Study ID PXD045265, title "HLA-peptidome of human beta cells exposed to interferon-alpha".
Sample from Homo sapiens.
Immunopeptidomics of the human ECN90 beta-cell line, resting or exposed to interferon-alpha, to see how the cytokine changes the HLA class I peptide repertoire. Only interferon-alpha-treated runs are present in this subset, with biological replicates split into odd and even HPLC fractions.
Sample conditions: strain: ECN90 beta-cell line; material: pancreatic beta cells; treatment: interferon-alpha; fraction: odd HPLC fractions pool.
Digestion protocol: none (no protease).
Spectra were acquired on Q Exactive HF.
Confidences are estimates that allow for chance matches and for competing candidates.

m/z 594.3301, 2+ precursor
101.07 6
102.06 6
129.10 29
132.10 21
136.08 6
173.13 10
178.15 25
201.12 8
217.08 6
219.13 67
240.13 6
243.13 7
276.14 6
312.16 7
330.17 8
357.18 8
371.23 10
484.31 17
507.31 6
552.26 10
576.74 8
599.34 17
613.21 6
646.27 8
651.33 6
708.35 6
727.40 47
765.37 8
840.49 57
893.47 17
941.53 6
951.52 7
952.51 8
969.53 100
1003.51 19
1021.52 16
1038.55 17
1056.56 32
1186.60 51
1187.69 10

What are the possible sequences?
KEILDQLESL [0.99]

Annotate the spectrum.
- y1, 132.10
- y2, 219.13
- b3, 371.23
- b4, 484.31
- b5, 599.34
- b6, 727.40
- b7, 840.49
- b8, 969.53
- b9, 1056.56
- y2-H2O, 201.12
- y3-H2O, 330.17
- b2-H2O, 240.13
- b8-H2O, 951.52
- b8-NH3, 952.51
- b9-H2O, 1038.55
- a8, 941.53
- internal ES, 217.08
- internal EI, 243.13
- internal LDQ, 357.18
- immonium Q, 101.07
- immonium E, 102.06

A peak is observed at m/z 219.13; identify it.
Ion y2 is the peak at m/z 219.13: the last 2 residues (SL), charge 1+.

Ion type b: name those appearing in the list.
b3, b4, b5, b6, b7, b8 and b9.